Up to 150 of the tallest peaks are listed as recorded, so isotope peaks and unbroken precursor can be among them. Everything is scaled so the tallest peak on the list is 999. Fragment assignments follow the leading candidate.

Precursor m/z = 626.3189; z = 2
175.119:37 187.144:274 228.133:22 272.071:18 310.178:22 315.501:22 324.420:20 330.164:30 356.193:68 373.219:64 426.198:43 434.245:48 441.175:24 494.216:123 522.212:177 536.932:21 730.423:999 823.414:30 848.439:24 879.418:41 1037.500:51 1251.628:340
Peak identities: y1 at 175.119, b2 at 272.071, y3-NH3 at 356.193, y3 at 373.219, y7++ at 434.245, a4 at 494.216, b4 at 522.212, y6 at 730.423, b7 at 879.418, precursor at 1251.628
Peptide matches:
1. [-17.0265]-QC[+57.0215]IHPFIPTR, probability 99%
Theoretical neutral mass: 1250.6230 Da | Mass error: +0.2 ppm | Intensity explained: 77% | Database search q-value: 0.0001 | Species: Caenorhabditis elegans | Precursor neutral mass: 1250.623 Da | Stretches of unproven order: Q1-C2, P5-I7, P8-T9

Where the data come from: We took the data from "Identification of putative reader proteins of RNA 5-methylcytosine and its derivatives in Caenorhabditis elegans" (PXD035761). The specimen is from Caenorhabditis elegans. Conditions of this sample: material: whole worm lysate, RNA bait pulldown; time: gravid adult; medium: NGM plates with E. coli HB101. Digestion enzyme: trypsin. The measurements were made on Q Exactive. Note that fragments of known charge are reported as if singly charged.